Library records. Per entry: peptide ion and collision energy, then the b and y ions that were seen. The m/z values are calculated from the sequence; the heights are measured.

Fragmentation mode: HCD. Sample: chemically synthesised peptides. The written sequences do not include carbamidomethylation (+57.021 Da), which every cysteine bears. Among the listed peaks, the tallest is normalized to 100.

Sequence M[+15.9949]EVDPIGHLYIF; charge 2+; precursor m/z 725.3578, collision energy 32
m/z = 166.086; relInt = 72; annotation = y1
m/z = 277.085; relInt = 100; annotation = b2
m/z = 279.170; relInt = 27; annotation = y2
m/z = 376.154; relInt = 67; annotation = b3
m/z = 448.203; relInt = 60; annotation = b8^2
m/z = 491.181; relInt = 33; annotation = b4
m/z = 504.745; relInt = 35; annotation = b9^2
m/z = 586.276; relInt = 14; annotation = b10^2
m/z = 642.818; relInt = 7; annotation = b11^2
m/z = 651.840; relInt = 10; annotation = y11^2
m/z = 692.377; relInt = 11; annotation = y5
m/z = 749.398; relInt = 16; annotation = y6
m/z = 758.339; relInt = 15; annotation = b7
m/z = 959.535; relInt = 47; annotation = y8
m/z = 1008.482; relInt = 33; annotation = b9
m/z = 1074.562; relInt = 30; annotation = y9
m/z = 1171.545; relInt = 34; annotation = b10
m/z = 1173.630; relInt = 20; annotation = y10

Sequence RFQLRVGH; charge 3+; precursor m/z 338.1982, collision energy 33
m/z = 156.077; relInt = 100; annotation = y1
m/z = 213.098; relInt = 22; annotation = y2
m/z = 304.177; relInt = 21; annotation = b2
m/z = 312.167; relInt = 6; annotation = y3
m/z = 351.214; relInt = 39; annotation = b5^2
m/z = 400.748; relInt = 5; annotation = b6^2
m/z = 428.743; relInt = 5; annotation = y7^2
m/z = 429.259; relInt = 14; annotation = b7^2
m/z = 432.235; relInt = 21; annotation = b3
m/z = 545.319; relInt = 16; annotation = b4
m/z = 581.352; relInt = 8; annotation = y5
m/z = 709.410; relInt = 5; annotation = y6

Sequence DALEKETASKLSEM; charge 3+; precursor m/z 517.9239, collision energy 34
m/z = 150.058; relInt = 100; annotation = y1
m/z = 187.071; relInt = 51; annotation = b2
m/z = 279.101; relInt = 12; annotation = y2
m/z = 300.155; relInt = 13; annotation = b3
m/z = 366.133; relInt = 3; annotation = y3
m/z = 429.198; relInt = 7; annotation = b4
m/z = 557.293; relInt = 12; annotation = b5
m/z = 562.287; relInt = 23; annotation = y10^2
m/z = 607.312; relInt = 9; annotation = y5
m/z = 626.808; relInt = 10; annotation = y11^2
m/z = 637.335; relInt = 3; annotation = b12^2
m/z = 683.350; relInt = 31; annotation = y12^2
m/z = 686.336; relInt = 13; annotation = b6
m/z = 694.344; relInt = 30; annotation = y6
m/z = 718.869; relInt = 3; annotation = y13^2
m/z = 765.381; relInt = 14; annotation = y7
m/z = 787.383; relInt = 9; annotation = b7
m/z = 858.420; relInt = 5; annotation = b8
m/z = 866.429; relInt = 15; annotation = y8
m/z = 995.471; relInt = 12; annotation = y9

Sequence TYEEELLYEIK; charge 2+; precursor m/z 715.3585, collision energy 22
m/z = 147.113; relInt = 15; annotation = y1
m/z = 260.197; relInt = 15; annotation = y2
m/z = 265.118; relInt = 89; annotation = b2
m/z = 389.239; relInt = 20; annotation = y3
m/z = 394.161; relInt = 26; annotation = b3
m/z = 523.203; relInt = 13; annotation = b4
m/z = 552.303; relInt = 43; annotation = y4
m/z = 583.303; relInt = 7; annotation = y9^2
m/z = 652.246; relInt = 11; annotation = b5
m/z = 664.835; relInt = 10; annotation = y10^2
m/z = 665.387; relInt = 28; annotation = y5
m/z = 765.330; relInt = 12; annotation = b6
m/z = 778.471; relInt = 23; annotation = y6
m/z = 878.414; relInt = 10; annotation = b7
m/z = 907.513; relInt = 23; annotation = y7
m/z = 1036.556; relInt = 40; annotation = y8
m/z = 1041.478; relInt = 4; annotation = b8
m/z = 1165.599; relInt = 100; annotation = y9
m/z = 1170.520; relInt = 4; annotation = b9
m/z = 1283.604; relInt = 3; annotation = b10
m/z = 1328.662; relInt = 3; annotation = y10

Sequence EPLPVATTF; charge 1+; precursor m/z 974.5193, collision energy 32
m/z = 227.103; relInt = 18; annotation = b2
m/z = 267.134; relInt = 24; annotation = y2
m/z = 340.187; relInt = 13; annotation = b3
m/z = 368.182; relInt = 5; annotation = y3
m/z = 437.239; relInt = 14; annotation = b4
m/z = 536.308; relInt = 11; annotation = b5
m/z = 607.345; relInt = 19; annotation = b6
m/z = 635.340; relInt = 100; annotation = y6
m/z = 748.424; relInt = 8; annotation = y7

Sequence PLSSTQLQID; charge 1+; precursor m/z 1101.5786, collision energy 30
m/z = 211.144; relInt = 28; annotation = b2
m/z = 298.176; relInt = 56; annotation = b3
m/z = 375.187; relInt = 12; annotation = y3
m/z = 385.208; relInt = 20; annotation = b4
m/z = 486.256; relInt = 27; annotation = b5
m/z = 614.314; relInt = 100; annotation = b6
m/z = 727.398; relInt = 76; annotation = b7
m/z = 855.457; relInt = 96; annotation = b8
m/z = 968.541; relInt = 30; annotation = b9

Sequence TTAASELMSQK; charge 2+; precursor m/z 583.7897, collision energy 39
m/z = 147.113; relInt = 37; annotation = y1
m/z = 203.103; relInt = 49; annotation = b2
m/z = 274.140; relInt = 17; annotation = b3
m/z = 275.171; relInt = 20; annotation = y2
m/z = 345.177; relInt = 12; annotation = b4
m/z = 362.203; relInt = 100; annotation = y3
m/z = 493.244; relInt = 62; annotation = y4
m/z = 606.328; relInt = 37; annotation = y5
m/z = 735.371; relInt = 17; annotation = y6
m/z = 805.376; relInt = 5; annotation = b8
m/z = 822.403; relInt = 43; annotation = y7
m/z = 893.440; relInt = 32; annotation = y8
m/z = 964.477; relInt = 35; annotation = y9

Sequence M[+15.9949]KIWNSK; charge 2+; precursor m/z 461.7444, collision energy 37
m/z = 147.113; relInt = 89; annotation = y1
m/z = 234.145; relInt = 82; annotation = y2
m/z = 276.138; relInt = 42; annotation = b2
m/z = 348.188; relInt = 100; annotation = y3
m/z = 388.227; relInt = 6; annotation = y6^2
m/z = 389.222; relInt = 28; annotation = b3
m/z = 534.267; relInt = 97; annotation = y4
m/z = 647.351; relInt = 83; annotation = y5
m/z = 775.446; relInt = 16; annotation = y6

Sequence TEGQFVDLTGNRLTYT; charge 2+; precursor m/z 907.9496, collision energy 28
m/z = 231.098; relInt = 42; annotation = b2
m/z = 283.129; relInt = 17; annotation = y2
m/z = 288.119; relInt = 10; annotation = b3
m/z = 384.177; relInt = 2; annotation = y3
m/z = 416.178; relInt = 31; annotation = b4
m/z = 497.261; relInt = 1; annotation = y4
m/z = 563.246; relInt = 21; annotation = b5
m/z = 653.362; relInt = 7; annotation = y5
m/z = 659.823; relInt = 5; annotation = b12^2
m/z = 662.314; relInt = 11; annotation = b6
m/z = 716.365; relInt = 4; annotation = b13^2
m/z = 766.889; relInt = 8; annotation = b14^2
m/z = 767.405; relInt = 10; annotation = y6
m/z = 777.341; relInt = 8; annotation = b7
m/z = 792.904; relInt = 1; annotation = y14^2
m/z = 824.426; relInt = 47; annotation = y7
m/z = 848.420; relInt = 4; annotation = b15^2
m/z = 890.425; relInt = 8; annotation = b8
m/z = 925.474; relInt = 55; annotation = y8
m/z = 991.473; relInt = 3; annotation = b9
m/z = 1038.558; relInt = 36; annotation = y9
m/z = 1153.585; relInt = 100; annotation = y10
m/z = 1252.653; relInt = 57; annotation = y11
m/z = 1318.639; relInt = 6; annotation = b12
m/z = 1399.722; relInt = 45; annotation = y12
m/z = 1431.723; relInt = 8; annotation = b13
m/z = 1527.780; relInt = 2; annotation = y13
m/z = 1532.770; relInt = 7; annotation = b14
m/z = 1584.802; relInt = 11; annotation = y14

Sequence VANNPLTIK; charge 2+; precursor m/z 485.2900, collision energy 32
m/z = 147.113; relInt = 19; annotation = y1
m/z = 171.113; relInt = 58; annotation = b2
m/z = 260.197; relInt = 11; annotation = y2
m/z = 285.156; relInt = 12; annotation = b3
m/z = 286.194; relInt = 4; annotation = y5^2
m/z = 361.245; relInt = 31; annotation = y3
m/z = 399.199; relInt = 5; annotation = b4
m/z = 400.237; relInt = 1; annotation = y7^2
m/z = 474.329; relInt = 6; annotation = y4
m/z = 496.251; relInt = 2; annotation = b5
m/z = 571.381; relInt = 99; annotation = y5
m/z = 609.336; relInt = 1; annotation = b6
m/z = 685.424; relInt = 36; annotation = y6
m/z = 799.467; relInt = 100; annotation = y7
m/z = 870.504; relInt = 77; annotation = y8

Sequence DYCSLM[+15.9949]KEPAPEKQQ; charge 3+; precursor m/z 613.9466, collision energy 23
m/z = 147.076; relInt = 10; annotation = y1
m/z = 275.135; relInt = 2; annotation = y2
m/z = 279.098; relInt = 11; annotation = b2
m/z = 315.166; relInt = 52; annotation = y5^2
m/z = 399.211; relInt = 31; annotation = y7^2
m/z = 403.230; relInt = 4; annotation = y3
m/z = 439.128; relInt = 10; annotation = b3
m/z = 457.691; relInt = 9; annotation = b7^2
m/z = 522.212; relInt = 31; annotation = b8^2
m/z = 527.780; relInt = 3; annotation = y9^2
m/z = 532.273; relInt = 4; annotation = y4
m/z = 570.739; relInt = 27; annotation = b9^2
m/z = 601.298; relInt = 7; annotation = y10^2
m/z = 606.257; relInt = 23; annotation = b10^2
m/z = 629.325; relInt = 100; annotation = y5
m/z = 639.244; relInt = 2; annotation = b5
m/z = 657.840; relInt = 5; annotation = y11^2
m/z = 700.362; relInt = 9; annotation = y6
m/z = 701.356; relInt = 20; annotation = y12^2
m/z = 781.371; relInt = 22; annotation = y13^2
m/z = 786.280; relInt = 6; annotation = b6
m/z = 797.415; relInt = 39; annotation = y7
m/z = 847.382; relInt = 5; annotation = b14^2
m/z = 914.375; relInt = 5; annotation = b7
m/z = 1043.417; relInt = 22; annotation = b8
m/z = 1211.507; relInt = 8; annotation = b10

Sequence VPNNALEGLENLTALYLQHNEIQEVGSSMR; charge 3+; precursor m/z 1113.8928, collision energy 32
m/z = 175.119; relInt = 25; annotation = y1
m/z = 197.128; relInt = 31; annotation = b2
m/z = 306.159; relInt = 7; annotation = y2
m/z = 311.171; relInt = 30; annotation = b3
m/z = 393.191; relInt = 12; annotation = y3
m/z = 425.214; relInt = 30; annotation = b4
m/z = 480.223; relInt = 22; annotation = y4
m/z = 496.251; relInt = 67; annotation = b5
m/z = 537.245; relInt = 100; annotation = y5
m/z = 609.336; relInt = 28; annotation = b6
m/z = 636.313; relInt = 60; annotation = y6
m/z = 693.825; relInt = 55; annotation = y12^2
m/z = 738.378; relInt = 30; annotation = b7
m/z = 757.854; relInt = 6; annotation = y13^2
m/z = 765.356; relInt = 48; annotation = y7
m/z = 814.396; relInt = 16; annotation = y14^2
m/z = 893.415; relInt = 61; annotation = y8
m/z = 895.928; relInt = 28; annotation = y15^2
m/z = 908.484; relInt = 12; annotation = b9
m/z = 952.470; relInt = 25; annotation = y16^2
m/z = 987.989; relInt = 21; annotation = y17^2
m/z = 1006.499; relInt = 45; annotation = y9
m/z = 1037.526; relInt = 18; annotation = b10
m/z = 1038.513; relInt = 34; annotation = y18^2
m/z = 1095.055; relInt = 25; annotation = y19^2
m/z = 1135.541; relInt = 48; annotation = y10
m/z = 1151.569; relInt = 18; annotation = b11
m/z = 1152.076; relInt = 31; annotation = y20^2
m/z = 1167.590; relInt = 6; annotation = b21^2
m/z = 1216.597; relInt = 34; annotation = y21^2
m/z = 1249.584; relInt = 94; annotation = y11
m/z = 1264.653; relInt = 12; annotation = b12
m/z = 1273.139; relInt = 18; annotation = y22^2
m/z = 1301.650; relInt = 85; annotation = y23^2
m/z = 1366.171; relInt = 64; annotation = y24^2
m/z = 1386.643; relInt = 100; annotation = y12
m/z = 1422.714; relInt = 45; annotation = y25^2
m/z = 1436.738; relInt = 7; annotation = b14
m/z = 1458.232; relInt = 16; annotation = y26^2
m/z = 1514.702; relInt = 67; annotation = y13
m/z = 1515.253; relInt = 10; annotation = y27^2
m/z = 1572.275; relInt = 12; annotation = y28^2
m/z = 1627.786; relInt = 45; annotation = y14
m/z = 1790.849; relInt = 33; annotation = y15
m/z = 1903.933; relInt = 18; annotation = y16
m/z = 1974.970; relInt = 13; annotation = y17

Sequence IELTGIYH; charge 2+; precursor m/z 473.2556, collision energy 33
m/z = 156.077; relInt = 95; annotation = y1
m/z = 243.134; relInt = 34; annotation = b2
m/z = 245.126; relInt = 4; annotation = y4^2
m/z = 319.140; relInt = 44; annotation = y2
m/z = 432.224; relInt = 3; annotation = y3
m/z = 489.246; relInt = 10; annotation = y4
m/z = 514.287; relInt = 4; annotation = b5
m/z = 590.293; relInt = 19; annotation = y5
m/z = 703.377; relInt = 100; annotation = y6
m/z = 832.420; relInt = 10; annotation = y7

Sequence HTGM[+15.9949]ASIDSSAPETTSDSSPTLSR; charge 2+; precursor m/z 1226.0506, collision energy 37
m/z = 175.119; relInt = 18; annotation = y1
m/z = 239.114; relInt = 83; annotation = b2
m/z = 262.151; relInt = 12; annotation = y2
m/z = 296.135; relInt = 11; annotation = b3
m/z = 375.235; relInt = 3; annotation = y3
m/z = 443.171; relInt = 15; annotation = b4
m/z = 476.283; relInt = 2; annotation = y4
m/z = 514.208; relInt = 11; annotation = b5
m/z = 573.336; relInt = 30; annotation = y5
m/z = 601.240; relInt = 10; annotation = b6
m/z = 660.367; relInt = 14; annotation = y6
m/z = 689.328; relInt = 2; annotation = y13^2
m/z = 714.324; relInt = 5; annotation = b7
m/z = 747.400; relInt = 100; annotation = y7
m/z = 829.351; relInt = 12; annotation = b8
m/z = 862.427; relInt = 7; annotation = y8
m/z = 949.458; relInt = 17; annotation = y9
m/z = 1003.415; relInt = 5; annotation = b10
m/z = 1050.506; relInt = 14; annotation = y10
m/z = 1074.452; relInt = 7; annotation = b11
m/z = 1151.554; relInt = 21; annotation = y11
m/z = 1157.521; relInt = 2; annotation = y23^2
m/z = 1280.596; relInt = 5; annotation = y12
m/z = 1377.649; relInt = 80; annotation = y13
m/z = 1448.686; relInt = 20; annotation = y14
m/z = 1535.718; relInt = 15; annotation = y15
m/z = 1622.750; relInt = 33; annotation = y16
m/z = 1737.777; relInt = 16; annotation = y17
m/z = 1850.861; relInt = 5; annotation = y18
m/z = 1937.893; relInt = 8; annotation = y19